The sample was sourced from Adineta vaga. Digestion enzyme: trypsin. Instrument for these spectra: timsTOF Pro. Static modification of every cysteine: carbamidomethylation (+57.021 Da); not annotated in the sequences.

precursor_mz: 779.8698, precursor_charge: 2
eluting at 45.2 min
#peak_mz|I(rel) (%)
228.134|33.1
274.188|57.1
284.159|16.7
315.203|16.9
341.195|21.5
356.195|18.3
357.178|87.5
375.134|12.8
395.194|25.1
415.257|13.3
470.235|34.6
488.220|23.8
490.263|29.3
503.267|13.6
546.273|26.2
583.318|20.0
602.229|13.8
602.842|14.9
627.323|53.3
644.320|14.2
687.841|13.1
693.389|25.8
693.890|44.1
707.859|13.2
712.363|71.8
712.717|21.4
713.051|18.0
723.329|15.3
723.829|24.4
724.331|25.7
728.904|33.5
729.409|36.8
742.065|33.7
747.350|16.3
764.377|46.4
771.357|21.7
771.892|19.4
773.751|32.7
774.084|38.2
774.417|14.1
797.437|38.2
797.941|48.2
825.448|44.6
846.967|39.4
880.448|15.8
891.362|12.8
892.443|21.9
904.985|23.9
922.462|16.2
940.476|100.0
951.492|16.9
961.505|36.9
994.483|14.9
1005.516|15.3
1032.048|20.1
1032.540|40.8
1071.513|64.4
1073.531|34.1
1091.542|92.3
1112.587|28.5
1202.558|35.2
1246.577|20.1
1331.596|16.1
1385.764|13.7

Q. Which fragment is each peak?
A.
228.134 b2
341.195 y3
357.178 b3
375.134 internal NEM
470.235 y4
488.220 b4
583.318 y5
602.229 b5-17
712.363 y6
723.329 y12(2+)
723.829 y12(2+) isotope
724.331 y12(2+) 2nd isotope
771.357 precursor-17(2+)
825.448 y7
922.462 y8-18
940.476 y8
1071.513 y9
1202.558 y10
1331.596 y11

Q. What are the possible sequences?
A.
1. LNEMMDIEIEHGK	0.99

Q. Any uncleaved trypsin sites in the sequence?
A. Count: 0.